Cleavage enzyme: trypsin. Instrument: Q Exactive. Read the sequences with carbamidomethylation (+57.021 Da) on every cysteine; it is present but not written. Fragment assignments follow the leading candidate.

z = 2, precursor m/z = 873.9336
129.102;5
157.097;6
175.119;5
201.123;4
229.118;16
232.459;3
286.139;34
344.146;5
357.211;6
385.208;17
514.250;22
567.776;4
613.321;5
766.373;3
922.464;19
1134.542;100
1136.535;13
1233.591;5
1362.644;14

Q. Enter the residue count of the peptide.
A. Residue count: 16.

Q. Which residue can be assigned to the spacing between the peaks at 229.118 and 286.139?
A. The residue matching the gap of 57.021 is glycine (G), residue mass 57.021.

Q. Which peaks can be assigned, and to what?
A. 175.119 y1, 766.373 y6, 922.464 y8, 1134.542 y10, 567.776 y10²⁺, 1362.644 y12, 229.118 b2, 286.139 b3, 385.208 b4, 514.250 b5, 613.321 b6, 201.123 a2, 357.211 a4, 129.102 int(GV-CO), 157.097 int(GV)

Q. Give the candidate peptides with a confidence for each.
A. DLGVEVPDGVVEAYER (near certain, 99%)

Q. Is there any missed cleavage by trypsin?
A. None were missed.